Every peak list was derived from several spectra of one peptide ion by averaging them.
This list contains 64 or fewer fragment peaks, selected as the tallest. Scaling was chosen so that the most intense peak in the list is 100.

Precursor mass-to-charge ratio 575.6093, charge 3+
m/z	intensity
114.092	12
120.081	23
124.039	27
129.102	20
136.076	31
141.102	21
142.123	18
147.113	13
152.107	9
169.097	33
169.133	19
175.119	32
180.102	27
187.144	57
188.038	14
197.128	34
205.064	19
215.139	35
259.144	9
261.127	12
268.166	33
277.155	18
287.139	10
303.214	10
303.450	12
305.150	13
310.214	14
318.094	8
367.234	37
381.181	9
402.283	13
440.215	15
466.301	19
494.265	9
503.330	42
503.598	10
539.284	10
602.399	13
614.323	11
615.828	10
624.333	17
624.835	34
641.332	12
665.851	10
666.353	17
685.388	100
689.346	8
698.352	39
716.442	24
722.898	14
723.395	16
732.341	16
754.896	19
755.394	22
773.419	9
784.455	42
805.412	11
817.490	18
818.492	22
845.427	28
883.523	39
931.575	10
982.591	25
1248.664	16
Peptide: GM(+15.99)VNNKFNYFIM(+15.99)SK (confidence 90%)
Formula: C77H117N19O22S2; From protein: Phosphoribosylaminoimidazole-succinocarboxamide synthase (purC, P0A7D7); Location: 47-60; Taxon: Escherichia coli; Order taken from the database: G1-M2, V3-Y9, M12-S13
Peak annotations:
114.092	12	?
120.081	23	immonium F
124.039	27	?
129.102	20	y1-H2O
136.076	31	immonium Y
141.102	21	?
142.123	18	?
147.113	13	y1
152.107	9	?
169.097	33	?
169.133	19	?
175.119	32	?
180.102	27	?
187.144	57	?
188.038	14	?
197.128	34	?
205.064	19	b2
215.139	35	?
259.144	9	?
261.127	12	?
268.166	33	?
277.155	18	?
287.139	10	?
303.214	10	?
303.450	12	?
305.150	13	?
310.214	14	?
318.094	8	?
367.234	37	?
381.181	9	y3
402.283	13	?
440.215	15	?
466.301	19	?
494.265	9	y4
503.330	42	?
503.598	10	?
539.284	10	?
602.399	13	?
614.323	11	?
615.828	10	?
624.333	17	?
624.835	34	?
641.332	12	y5
665.851	10	?
666.353	17	?
685.388	100	?
689.346	8	?
698.352	39	?
716.442	24	?
722.898	14	?
723.395	16	?
732.341	16	?
754.896	19	?
755.394	22	?
773.419	9	?
784.455	42	?
805.412	11	?
817.490	18	?
818.492	22	?
845.427	28	?
883.523	39	?
931.575	10	?
982.591	25	?
1248.664	16	?

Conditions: The specimen is from Escherichia coli. Fragmentation technique: HCD.